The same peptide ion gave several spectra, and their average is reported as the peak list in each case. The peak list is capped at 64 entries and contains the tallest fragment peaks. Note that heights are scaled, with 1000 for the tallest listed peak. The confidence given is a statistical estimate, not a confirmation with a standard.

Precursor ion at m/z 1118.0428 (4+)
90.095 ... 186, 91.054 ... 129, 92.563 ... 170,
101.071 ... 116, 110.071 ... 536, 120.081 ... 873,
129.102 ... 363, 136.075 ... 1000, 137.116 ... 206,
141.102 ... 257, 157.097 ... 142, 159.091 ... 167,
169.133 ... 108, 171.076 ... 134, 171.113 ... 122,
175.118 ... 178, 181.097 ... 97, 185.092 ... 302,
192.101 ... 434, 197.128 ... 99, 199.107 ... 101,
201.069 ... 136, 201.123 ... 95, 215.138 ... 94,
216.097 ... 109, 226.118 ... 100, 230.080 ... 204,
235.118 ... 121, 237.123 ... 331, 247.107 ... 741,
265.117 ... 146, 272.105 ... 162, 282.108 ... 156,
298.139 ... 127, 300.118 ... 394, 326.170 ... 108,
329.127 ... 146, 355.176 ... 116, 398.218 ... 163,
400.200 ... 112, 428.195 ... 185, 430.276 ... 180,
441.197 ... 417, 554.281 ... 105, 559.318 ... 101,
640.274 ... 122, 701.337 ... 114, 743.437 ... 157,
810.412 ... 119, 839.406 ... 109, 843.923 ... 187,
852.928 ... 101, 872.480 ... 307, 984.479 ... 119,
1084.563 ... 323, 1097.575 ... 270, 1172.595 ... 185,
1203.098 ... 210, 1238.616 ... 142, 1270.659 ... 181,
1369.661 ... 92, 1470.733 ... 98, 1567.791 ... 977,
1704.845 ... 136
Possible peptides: {"YTSPDPCAGVADKELLAFDAPDLDLFHPAEVSPDEAIELAAR": "90%"}
Chemical formula: C199H302N48O67S
Bond coverage: 14 of 41
From protein: Metalloprotease PmbA (pmbA, P0AFK0)
Protein positions: 102-143
Organism: Escherichia coli
Order not shown by the fragments: Y1-T2, S3-A17, F18-D19, P21-F26, A29-E30, V31-S32, P33-D34, A36-I37, L39-A41
Identified fragments:
90.095 ... 186 = ?, 91.054 ... 129 = ?, 92.563 ... 170 = ?,
101.071 ... 116 = ?, 110.071 ... 536 = Imm-H, 120.081 ... 873 = Imm-F,
129.102 ... 363 = int GV-CO, 136.075 ... 1000 = Imm-Y, 137.116 ... 206 = ?,
141.102 ... 257 = ?, 157.097 ... 142 = int GV, 159.091 ... 167 = ?,
169.133 ... 108 = ?, 171.076 ... 134 = ?, 171.113 ... 122 = int VA,
175.118 ... 178 = y1, 181.097 ... 97 = ?, 185.092 ... 302 = int SP,
192.101 ... 434 = ?, 197.128 ... 99 = ?, 199.107 ... 101 = ?,
201.069 ... 136 = int PC, 201.123 ... 95 = ?, 215.138 ... 94 = ?,
216.097 ... 109 = ?, 226.118 ... 100 = ?, 230.080 ... 204 = ?,
235.118 ... 121 = int HP, 237.123 ... 331 = a2, 247.107 ... 741 = b2-H2O,
265.117 ... 146 = b2, 272.105 ... 162 = int PCA, 282.108 ... 156 = int SPD-H2O,
298.139 ... 127 = int PAE, 300.118 ... 394 = int SPD, 326.170 ... 108 = int PDL,
329.127 ... 146 = int PCAG, 355.176 ... 116 = ?, 398.218 ... 163 = int LFH,
400.200 ... 112 = ?, 428.195 ... 185 = int PCAGV, 430.276 ... 180 = y4,
441.197 ... 417 = int PDLD, 554.281 ... 105 = int PDLDL, 559.318 ... 101 = y5,
640.274 ... 122 = ?, 701.337 ... 114 = ?, 743.437 ... 157 = y7,
810.412 ... 119 = ?, 839.406 ... 109 = ?, 843.923 ... 187 = y16-H2O^2,
852.928 ... 101 = y16^2, 872.480 ... 307 = y8, 984.479 ... 119 = ?,
1084.563 ... 323 = y10, 1097.575 ... 270 = ?, 1172.595 ... 185 = ?,
1203.098 ... 210 = y22^2, 1238.616 ... 142 = y23^2, 1270.659 ... 181 = y12,
1369.661 ... 92 = y25^2, 1470.733 ... 98 = y14, 1567.791 ... 977 = y15,
1704.845 ... 136 = y16

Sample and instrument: The sample material stems from Escherichia coli. Fragmentation by HCD.